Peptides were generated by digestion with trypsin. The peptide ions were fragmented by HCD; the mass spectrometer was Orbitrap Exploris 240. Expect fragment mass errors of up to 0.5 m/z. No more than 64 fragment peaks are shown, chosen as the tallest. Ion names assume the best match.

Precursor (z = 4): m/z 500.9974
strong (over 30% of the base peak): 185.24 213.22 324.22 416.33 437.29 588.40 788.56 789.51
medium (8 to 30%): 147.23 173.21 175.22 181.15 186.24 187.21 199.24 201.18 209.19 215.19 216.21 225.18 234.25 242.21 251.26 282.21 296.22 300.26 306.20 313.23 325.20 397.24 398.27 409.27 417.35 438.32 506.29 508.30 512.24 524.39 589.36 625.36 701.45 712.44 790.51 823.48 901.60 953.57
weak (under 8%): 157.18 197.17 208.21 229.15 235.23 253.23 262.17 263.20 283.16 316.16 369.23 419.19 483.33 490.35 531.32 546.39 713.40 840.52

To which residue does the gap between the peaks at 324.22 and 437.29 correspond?
Gap 113.07: leucine or isoleucine (L/I), residue mass 113.08.

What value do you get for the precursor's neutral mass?
It comes to 1999.960 Da, via (m/z − 1.00728) × 4.

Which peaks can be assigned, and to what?
y1 147.23
y2 234.25
y3 397.24
y3(2+) 199.24
y4 512.24
y5 625.36
y5(2+) 313.23
y6 712.44
y7 840.52
y8 953.57
b2 209.19
b3 324.22
b4 437.29
b5 524.39
y2-H2O 216.21
y7-NH3 823.48
b3-H2O 306.20
b4-H2O 419.19
b5-H2O 506.29
a2 181.15
a3 296.22
a4 409.27
y3 isotope 398.27
b4 isotope 438.32
y6 isotope 713.40

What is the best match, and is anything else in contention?
HADLSQTASHLQSLDYSK
Posterior probability: 0.99
Other possibilities: none found

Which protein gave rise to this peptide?
Bee antiviral protein-1 (bap-1, A0A222LPT2), residues 46 to 63 (shared; other genes: 1).

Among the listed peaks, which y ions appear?
y1, y2, y3, y4, y5, y6, y7 and y8.

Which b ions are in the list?
b2, b3, b4 and b5.

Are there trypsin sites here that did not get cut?
Zero missed sites.